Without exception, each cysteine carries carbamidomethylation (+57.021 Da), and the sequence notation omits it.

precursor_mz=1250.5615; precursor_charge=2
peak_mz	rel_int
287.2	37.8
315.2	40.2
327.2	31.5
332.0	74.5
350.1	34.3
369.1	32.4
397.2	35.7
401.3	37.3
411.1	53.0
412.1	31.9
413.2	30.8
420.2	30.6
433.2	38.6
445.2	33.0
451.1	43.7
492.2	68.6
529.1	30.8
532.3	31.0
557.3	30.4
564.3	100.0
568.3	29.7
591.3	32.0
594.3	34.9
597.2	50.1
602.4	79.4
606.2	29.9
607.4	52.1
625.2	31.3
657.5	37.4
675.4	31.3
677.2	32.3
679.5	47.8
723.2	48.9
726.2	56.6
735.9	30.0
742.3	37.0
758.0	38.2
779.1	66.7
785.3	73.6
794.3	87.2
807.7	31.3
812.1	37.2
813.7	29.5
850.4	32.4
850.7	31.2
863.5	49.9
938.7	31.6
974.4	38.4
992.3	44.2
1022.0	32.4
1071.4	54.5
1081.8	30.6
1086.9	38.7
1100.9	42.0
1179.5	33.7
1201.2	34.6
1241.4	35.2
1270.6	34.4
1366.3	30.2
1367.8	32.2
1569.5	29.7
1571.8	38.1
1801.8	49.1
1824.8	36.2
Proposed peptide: DFFMSATEAMEYGIIDQVYNR (0.90)
PTMs: none | Elemental formula: C111H162N26O36S2 | Matched intensity: 10% | Cleavages seen: 4 of 20 | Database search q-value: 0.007 | From protein: ATP-dependent Clp protease proteolytic subunit (clpP, Q115M5) | Location: 170-190 | Stretches of unproven order: D1-A6, T7-E8, A9-I15, Q17-R21
Peak labels: 679.5 [y5+], 794.3 [y6+], 1241.4 [precursor-H2O++], 1571.8 [y13+], 1801.8 [y15+]

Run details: Species of origin: Trichodesmium erythraeum IMS101. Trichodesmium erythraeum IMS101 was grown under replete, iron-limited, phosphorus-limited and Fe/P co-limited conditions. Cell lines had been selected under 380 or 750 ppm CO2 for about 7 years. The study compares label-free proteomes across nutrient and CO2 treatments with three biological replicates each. Conditions of this sample: strain: IMS101. Peptides were generated by digestion with trypsin. The mass spectrometer was Orbitrap Fusion. Low-resolution MS/MS; allow 0.5 m/z on fragment masses.